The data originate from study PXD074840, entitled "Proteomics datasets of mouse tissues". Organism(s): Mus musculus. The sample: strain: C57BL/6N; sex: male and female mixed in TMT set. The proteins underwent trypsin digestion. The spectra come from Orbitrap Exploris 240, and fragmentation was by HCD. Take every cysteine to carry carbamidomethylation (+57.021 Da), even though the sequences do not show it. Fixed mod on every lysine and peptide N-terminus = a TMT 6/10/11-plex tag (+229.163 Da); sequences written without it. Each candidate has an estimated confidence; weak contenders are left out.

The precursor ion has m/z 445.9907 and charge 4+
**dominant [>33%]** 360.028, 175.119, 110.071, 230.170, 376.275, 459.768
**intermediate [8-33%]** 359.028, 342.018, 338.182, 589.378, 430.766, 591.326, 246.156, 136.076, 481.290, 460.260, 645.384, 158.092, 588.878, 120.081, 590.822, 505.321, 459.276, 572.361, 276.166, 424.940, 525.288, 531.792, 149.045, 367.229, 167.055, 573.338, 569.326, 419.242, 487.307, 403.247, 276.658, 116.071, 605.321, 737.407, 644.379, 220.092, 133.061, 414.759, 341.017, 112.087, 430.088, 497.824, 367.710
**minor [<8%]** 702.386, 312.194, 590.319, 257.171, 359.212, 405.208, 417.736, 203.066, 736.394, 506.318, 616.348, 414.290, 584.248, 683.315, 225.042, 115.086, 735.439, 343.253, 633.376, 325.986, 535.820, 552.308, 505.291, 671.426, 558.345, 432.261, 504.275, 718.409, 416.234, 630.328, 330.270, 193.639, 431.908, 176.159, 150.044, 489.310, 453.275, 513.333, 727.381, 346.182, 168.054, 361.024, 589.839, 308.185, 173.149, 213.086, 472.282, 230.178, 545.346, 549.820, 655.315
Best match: ASKDTHVMDYR
ID confidence: 0.99
Modified residues: only the fixed ones
Chemical formula: C71[13C]8H127N19[15N]2O23S
Theoretical neutral mass: 1779.9343 Da
Bond coverage: 6 of 10
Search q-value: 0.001
From protein: Proteasome activator complex subunit 2 (Psme2, P97372)
Location: 178-188
Taxon: Mus musculus
Fragment annotation: 110.071 is imm H; 112.087 is imm R-NH3; 136.076 is imm Y; 158.092 is y1-NH3; 175.119 is y1; 230.170 is tag ion; 338.182 is y2; 430.766 is b4^2; 472.282 is b5-H2O^2; 481.290 is b5^2; 549.820 is b6^2; 584.248 is y4; 683.315 is y5